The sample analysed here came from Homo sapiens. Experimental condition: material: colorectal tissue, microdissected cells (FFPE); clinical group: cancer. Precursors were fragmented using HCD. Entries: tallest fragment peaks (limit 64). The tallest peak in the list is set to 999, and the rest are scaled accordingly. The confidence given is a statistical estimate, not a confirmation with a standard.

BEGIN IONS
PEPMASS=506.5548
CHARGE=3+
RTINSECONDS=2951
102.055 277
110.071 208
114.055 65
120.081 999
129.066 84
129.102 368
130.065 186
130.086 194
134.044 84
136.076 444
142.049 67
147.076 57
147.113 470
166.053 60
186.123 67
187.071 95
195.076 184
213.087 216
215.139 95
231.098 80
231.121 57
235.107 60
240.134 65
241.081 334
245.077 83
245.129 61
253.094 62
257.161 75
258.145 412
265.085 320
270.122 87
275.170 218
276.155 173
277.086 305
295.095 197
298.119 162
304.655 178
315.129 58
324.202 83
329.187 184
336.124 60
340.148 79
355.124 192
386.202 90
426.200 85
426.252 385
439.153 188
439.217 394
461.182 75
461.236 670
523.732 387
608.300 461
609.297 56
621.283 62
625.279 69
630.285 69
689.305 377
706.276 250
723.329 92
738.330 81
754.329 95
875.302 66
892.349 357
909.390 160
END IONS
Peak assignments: 147.11 -> y1, 275.17 -> y2, 461.24 -> y4, 231.12 -> y4++, 608.30 -> y5, 304.66 -> y5++, 723.33 -> y6, 909.39 -> y8, 523.73 -> y9++, 630.29 -> y11++, 129.10 -> y1-H2O, 130.09 -> y1-NH3, 257.16 -> y2-H2O, 258.15 -> y2-NH3, 386.20 -> y3-H2O, 621.28 -> y11-H2O++, 241.08 -> b2-H2O, 355.12 -> b3-H2O, 706.28 -> b6-H2O, 892.35 -> b8-H2O, 102.06 -> a1, 231.10 -> a2, 187.07 -> internal DA, 253.09 -> internal HD, 315.13 -> internal GEQ, 439.15 -> internal HDAD, 110.07 -> imm. H, 120.08 -> imm. F
Rank 1: EENVHDADFGEQK (confident, 99%)
Modified residues: none
Molecular formula: C63H92N18O26
Intensity explained: 58%
Protein: Meprin A subunit alpha (MEP1A, Q16819)
Protein positions: 29-41
Taxon: Homo sapiens